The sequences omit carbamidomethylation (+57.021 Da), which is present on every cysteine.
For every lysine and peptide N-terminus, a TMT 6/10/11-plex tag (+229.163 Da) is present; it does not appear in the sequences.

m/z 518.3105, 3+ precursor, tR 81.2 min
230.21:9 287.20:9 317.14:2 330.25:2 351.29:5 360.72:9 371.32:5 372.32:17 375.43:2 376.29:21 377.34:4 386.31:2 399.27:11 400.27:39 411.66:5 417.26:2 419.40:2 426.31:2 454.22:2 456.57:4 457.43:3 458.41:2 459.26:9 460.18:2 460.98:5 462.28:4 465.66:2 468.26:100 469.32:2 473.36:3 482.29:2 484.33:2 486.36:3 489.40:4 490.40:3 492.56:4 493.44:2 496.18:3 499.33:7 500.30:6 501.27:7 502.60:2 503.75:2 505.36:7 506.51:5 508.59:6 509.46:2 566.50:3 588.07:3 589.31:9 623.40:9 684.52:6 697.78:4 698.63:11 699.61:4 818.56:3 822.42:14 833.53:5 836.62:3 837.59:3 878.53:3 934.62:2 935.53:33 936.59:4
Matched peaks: 376.29 y1 +K | 505.36 y2 +E | 623.40 b3 +FFV | 360.72 y4^2+ or b4^2+ | 589.31 b8^2+ or y8^2+
Proposed sequence: FFVPLSQEK
Match confidence: strong
PTMs: only the fixed ones
Formula: C69[13C]8H119N13[15N]2O18
Calculated mass: 1551.9067 Da
Precursor error: +1.9 ppm
Share of listed intensity explained: 12%
Bond coverage: 3 of 8
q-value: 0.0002
Observed mass: 1551.910 Da
Stretches of unproven order: F1-V3, P4-Q7

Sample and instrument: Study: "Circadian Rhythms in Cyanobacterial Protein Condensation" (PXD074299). The sample was obtained from Synechococcus elongatus PCC 7942 = FACHB-805. Recorded for this sample: strain: PCC 7942; time: dusk; extract: insoluble pellet fraction. Enzymatic digestion was performed using trypsin. Fragmentation was carried out by CID, with Orbitrap Fusion Lumos as the instrument. MS2 resolution: low (0.5 m/z tolerance).